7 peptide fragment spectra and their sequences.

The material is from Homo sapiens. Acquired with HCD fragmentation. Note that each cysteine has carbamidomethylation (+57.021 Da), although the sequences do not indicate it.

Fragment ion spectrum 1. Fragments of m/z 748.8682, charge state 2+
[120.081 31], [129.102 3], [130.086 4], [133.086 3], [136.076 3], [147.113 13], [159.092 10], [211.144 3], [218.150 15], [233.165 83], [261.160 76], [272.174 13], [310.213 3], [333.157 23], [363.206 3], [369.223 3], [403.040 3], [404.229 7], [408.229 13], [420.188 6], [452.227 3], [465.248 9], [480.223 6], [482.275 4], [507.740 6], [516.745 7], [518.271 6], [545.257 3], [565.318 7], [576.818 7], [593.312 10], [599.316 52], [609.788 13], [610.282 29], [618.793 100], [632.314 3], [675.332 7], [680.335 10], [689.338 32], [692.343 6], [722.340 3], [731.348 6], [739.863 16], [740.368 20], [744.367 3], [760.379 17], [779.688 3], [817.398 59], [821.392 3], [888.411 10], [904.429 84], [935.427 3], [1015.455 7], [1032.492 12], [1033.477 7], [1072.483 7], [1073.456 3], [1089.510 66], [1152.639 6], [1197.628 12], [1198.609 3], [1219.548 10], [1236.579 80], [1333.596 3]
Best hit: FIFGQSGAGNNWAK
Probability: 99%
Theoretical neutral mass: 1495.7208 Da
Source protein: Tubulin beta-3 chain (TUBB3, Q13509)
Fragment ions: 147.113: y1, 218.150: y2, 404.229: y3, 518.271: y4, 632.314: y5, 689.338: y6, 760.379: y7, 817.398: y8, 904.429: y9, 1032.492: y10, 516.745: y10^2, 1089.510: y11, 545.257: y11^2, 1236.579: y12, 618.793: y12^2, 675.332: y13^2, 261.160: b2, 408.229: b3, 465.248: b4, 593.312: b5, 680.335: b6, 129.102: y1-H2O, 130.086: y1-NH3, 1015.455: y10-NH3, 507.740: y10-H2O^2, 1072.483: y11-NH3, 1219.548: y12-NH3, 609.788: y12-H2O^2, 610.282: y12-NH3^2, 1333.596: b13-NH3, 233.165: a2, 565.318: a5, 739.863: prec-H2O^2, 333.157: int. FGQ, 420.188: int. FGQS, 120.081: imm(F), 159.092: imm(W), 740.368: prec-H2O^2 iso1

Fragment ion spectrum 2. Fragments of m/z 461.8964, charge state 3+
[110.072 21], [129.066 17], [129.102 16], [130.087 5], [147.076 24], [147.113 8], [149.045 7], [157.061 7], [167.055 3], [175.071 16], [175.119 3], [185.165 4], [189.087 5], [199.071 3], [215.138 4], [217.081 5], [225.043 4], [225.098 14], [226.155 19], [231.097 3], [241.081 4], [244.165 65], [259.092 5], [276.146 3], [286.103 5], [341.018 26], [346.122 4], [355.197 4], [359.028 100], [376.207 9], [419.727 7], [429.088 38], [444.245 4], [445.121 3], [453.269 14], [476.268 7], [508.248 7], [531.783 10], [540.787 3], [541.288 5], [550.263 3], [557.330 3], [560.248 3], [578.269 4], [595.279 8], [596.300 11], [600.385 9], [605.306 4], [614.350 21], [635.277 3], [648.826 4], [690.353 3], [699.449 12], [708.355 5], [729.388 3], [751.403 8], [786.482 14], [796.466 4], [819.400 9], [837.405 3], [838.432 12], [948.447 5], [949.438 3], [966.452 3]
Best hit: SSEELSHGLAEPK
Probability: 99%
Theoretical neutral mass: 1382.6678 Da
Source protein: Clarin-3 (CLRN3, Q8NCR9)
Fragment ions: 147.113: y1, 244.165: y2, 444.245: y4, 557.330: y5, 614.350: y6, 751.403: y7, 376.207: y7^2, 838.432: y8, 419.727: y8^2, 476.268: y9^2, 540.787: y10^2, 605.306: y11^2, 648.826: y12^2, 175.071: b2, 129.102: y1-H2O, 130.087: y1-NH3, 226.155: y2-H2O, 355.197: y3-H2O, 531.783: y10-H2O^2, 596.300: y11-H2O^2, 157.061: b2-H2O, 286.103: b3-H2O, 147.076: a2, 346.122: int. SEE, 110.072: imm(H)

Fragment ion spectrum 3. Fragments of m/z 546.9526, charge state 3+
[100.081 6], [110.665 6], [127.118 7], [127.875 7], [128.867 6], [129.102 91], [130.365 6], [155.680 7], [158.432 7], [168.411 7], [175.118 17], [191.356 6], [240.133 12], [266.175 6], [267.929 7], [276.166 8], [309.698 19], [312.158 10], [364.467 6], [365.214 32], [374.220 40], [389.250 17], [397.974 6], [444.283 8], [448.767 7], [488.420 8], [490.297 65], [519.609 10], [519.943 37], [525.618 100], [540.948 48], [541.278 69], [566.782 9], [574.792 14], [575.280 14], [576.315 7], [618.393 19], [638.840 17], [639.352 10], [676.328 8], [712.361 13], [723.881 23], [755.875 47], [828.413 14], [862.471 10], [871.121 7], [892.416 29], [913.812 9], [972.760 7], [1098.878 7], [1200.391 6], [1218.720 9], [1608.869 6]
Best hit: KSM(ox)KGAGTDEKTLTR
Probability: 99%
Theoretical neutral mass: 1637.8407 Da
Source protein: Annexin A6 (ANXA6, P08133)
Fragment ions: 175.118: y1, 276.166: y2, 389.250: y3, 490.297: y4, 618.393: y5, 309.698: y5^2, 374.220: y6^2, 574.792: y11^2, 638.840: y12^2, 712.361: y13^2, 755.875: y14^2, 892.416: b9, 575.280: b11^2, 365.214: y6-H2O^2, 723.881: y14-CH4SO^2, 828.413: b9-CH4SO, 525.618: prec-CH4SO^3, 540.948: prec-H2O^3, 541.278: prec-NH3^3, 444.283: int. KTLT

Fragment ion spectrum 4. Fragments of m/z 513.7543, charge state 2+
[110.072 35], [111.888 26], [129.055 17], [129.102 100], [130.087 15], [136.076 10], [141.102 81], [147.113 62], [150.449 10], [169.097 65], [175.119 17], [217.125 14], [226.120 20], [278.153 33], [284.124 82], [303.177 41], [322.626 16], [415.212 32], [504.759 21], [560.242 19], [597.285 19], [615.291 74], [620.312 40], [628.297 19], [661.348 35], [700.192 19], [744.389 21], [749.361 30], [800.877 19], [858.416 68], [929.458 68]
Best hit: PADKAEHMK
Probability: 99%
Theoretical neutral mass: 1025.4964 Da
Source protein: Lipid droplet-regulating VLDL assembly factor AUP1 (AUP1, Q9Y679)
Fragment ions: 147.113: y1, 278.153: y2, 415.212: y3, 615.291: y5, 858.416: y7, 929.458: y8, 169.097: b2, 284.124: b3, 749.361: b7, 129.102: y1-H2O, 130.087: y1-NH3, 597.285: y5-H2O, 141.102: a2, 110.072: imm(H)

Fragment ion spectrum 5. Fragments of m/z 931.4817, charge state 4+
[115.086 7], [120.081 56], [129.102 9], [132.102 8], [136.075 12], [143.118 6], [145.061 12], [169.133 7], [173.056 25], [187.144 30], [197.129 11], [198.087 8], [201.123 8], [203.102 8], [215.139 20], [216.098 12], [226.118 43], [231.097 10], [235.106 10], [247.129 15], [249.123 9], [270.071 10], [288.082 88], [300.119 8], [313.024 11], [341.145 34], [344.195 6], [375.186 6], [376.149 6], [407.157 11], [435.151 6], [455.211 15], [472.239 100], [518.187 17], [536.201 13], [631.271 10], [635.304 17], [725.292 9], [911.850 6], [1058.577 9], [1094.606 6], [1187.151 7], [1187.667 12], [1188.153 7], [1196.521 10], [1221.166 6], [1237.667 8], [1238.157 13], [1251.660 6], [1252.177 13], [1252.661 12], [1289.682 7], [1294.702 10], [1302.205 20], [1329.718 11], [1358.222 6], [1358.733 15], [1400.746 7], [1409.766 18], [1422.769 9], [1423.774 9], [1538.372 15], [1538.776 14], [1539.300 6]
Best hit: DGDFTLTESVAILLYLTRKYKVPDYWYPQDL
Probability: 90%
Theoretical neutral mass: 3721.8920 Da
Source protein: Glutathione S-transferase theta-1 (GSTT1, P30711)
Fragment ions: 132.102: y1, 247.129: y2, 375.186: y3, 472.239: y4, 635.304: y5, 1196.521: y9, 1237.667: y19^2, 1329.718: y21^2, 1422.769: y23^2, 173.056: b2, 288.082: b3, 435.151: b4, 536.201: b5, 455.211: y4-NH3, 270.071: b3-H2O, 518.187: b5-H2O, 631.271: b6-H2O, 145.061: a2, 407.157: a4, 169.133: int. VP-CO, 187.144: int. TL-CO, 197.129: int. VP, 203.102: int. TE-CO, 215.139: int. TL, 226.118: int. PQ, 231.097: int. TE, 249.123: int. FT, 341.145: int. PQD, 376.149: int. PDY, 725.292: int. PDYWY, 120.081: imm(F), 136.075: imm(Y)

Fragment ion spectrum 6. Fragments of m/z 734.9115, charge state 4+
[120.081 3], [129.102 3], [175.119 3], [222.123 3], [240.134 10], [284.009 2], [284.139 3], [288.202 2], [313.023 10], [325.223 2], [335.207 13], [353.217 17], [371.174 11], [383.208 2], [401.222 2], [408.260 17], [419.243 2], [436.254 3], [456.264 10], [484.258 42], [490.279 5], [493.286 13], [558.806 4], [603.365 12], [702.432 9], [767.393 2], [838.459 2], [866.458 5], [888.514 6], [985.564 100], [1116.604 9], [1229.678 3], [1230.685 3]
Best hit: (ac)-KAKDFPPADPTIKQKLMPWVLAMIR
Probability: 90%
Theoretical neutral mass: 2935.6180 Da
Source protein: Glutathione S-transferase theta-1 (GSTT1, P30711)
Fragment ions: 175.119: y1, 288.202: y2, 419.243: y3, 490.279: y4, 603.365: y5, 702.432: y6, 888.514: y7, 985.564: y8, 493.286: y8^2, 1116.604: y9, 558.806: y9^2, 1229.678: y10, 353.217: b3-NH3, 284.139: int. PW, 383.208: int. PWV, 120.081: imm(F), 1230.685: y10 iso1

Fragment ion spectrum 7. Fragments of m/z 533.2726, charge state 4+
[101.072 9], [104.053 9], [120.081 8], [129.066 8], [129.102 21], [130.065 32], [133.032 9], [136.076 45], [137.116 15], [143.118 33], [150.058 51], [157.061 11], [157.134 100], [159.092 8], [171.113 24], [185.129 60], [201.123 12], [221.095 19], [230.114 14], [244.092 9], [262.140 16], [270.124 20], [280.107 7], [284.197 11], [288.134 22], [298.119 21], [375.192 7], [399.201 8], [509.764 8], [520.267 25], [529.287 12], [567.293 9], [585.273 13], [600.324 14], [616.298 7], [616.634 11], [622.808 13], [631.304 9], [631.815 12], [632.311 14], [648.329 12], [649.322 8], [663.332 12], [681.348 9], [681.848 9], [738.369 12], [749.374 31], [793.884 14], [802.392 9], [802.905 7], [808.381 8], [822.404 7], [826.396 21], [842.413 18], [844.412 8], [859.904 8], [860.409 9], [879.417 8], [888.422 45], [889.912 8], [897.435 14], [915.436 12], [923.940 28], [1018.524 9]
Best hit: AIVAGDQNVEYKGTVWHKD
Probability: 99%
Theoretical neutral mass: 2129.0542 Da
Source protein: Four and a half LIM domains protein 1 (FHL1, Q13642)
Fragment ions: 262.140: y2, 399.201: y3, 585.273: y4, 842.413: y7, 567.293: y9^2, 631.815: y10^2, 681.348: y11^2, 738.369: y12^2, 802.392: y13^2, 859.904: y14^2, 888.422: y15^2, 923.940: y16^2, 616.298: y16^3, 649.322: y17^3, 185.129: b2, 284.197: b3, 622.808: y10-H2O^2, 793.884: y13-NH3^2, 879.417: y15-H2O^2, 915.436: y16-NH3^2, 157.134: a2, 129.066: int. AG, 143.118: int. VA-CO, 171.113: int. VA, 201.123: int. TV, 244.092: int. DQ, 101.072: imm(Q), 136.076: imm(Y), 159.092: imm(W), 616.634: y16^3 iso1, 681.848: y11^2 iso1, 860.409: y14^2 iso1